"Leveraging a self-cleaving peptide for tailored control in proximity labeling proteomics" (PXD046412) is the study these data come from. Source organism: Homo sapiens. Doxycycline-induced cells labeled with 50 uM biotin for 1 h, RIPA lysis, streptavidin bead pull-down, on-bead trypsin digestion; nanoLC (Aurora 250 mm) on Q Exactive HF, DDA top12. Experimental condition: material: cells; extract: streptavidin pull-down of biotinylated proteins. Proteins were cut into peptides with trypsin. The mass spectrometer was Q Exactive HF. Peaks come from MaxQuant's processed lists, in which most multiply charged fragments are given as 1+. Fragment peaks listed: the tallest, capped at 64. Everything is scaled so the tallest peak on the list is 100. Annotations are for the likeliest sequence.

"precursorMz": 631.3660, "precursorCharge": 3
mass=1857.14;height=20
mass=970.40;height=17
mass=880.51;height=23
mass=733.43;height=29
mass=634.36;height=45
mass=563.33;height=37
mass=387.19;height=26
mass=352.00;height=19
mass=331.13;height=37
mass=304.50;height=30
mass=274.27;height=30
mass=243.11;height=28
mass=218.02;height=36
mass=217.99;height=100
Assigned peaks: 563.33 (y4+), 634.36 (y5+ +A), 733.43 (y6+ +V), 880.51 (y7+ +F), 243.11 (b2+ +NQ)
Proposed peptide: NQLLAIASSLFVAFQLR isolated at M+1
Confidence: fairly high
Next best: none found
Chemical formula: C88H143N23O23
Monoisotopic mass: 1890.0727 Da
Matched intensity: 34%
Bonds covered: 5 of 16
Order not shown by the fragments: N1-Q2, L3-L10, F14-R17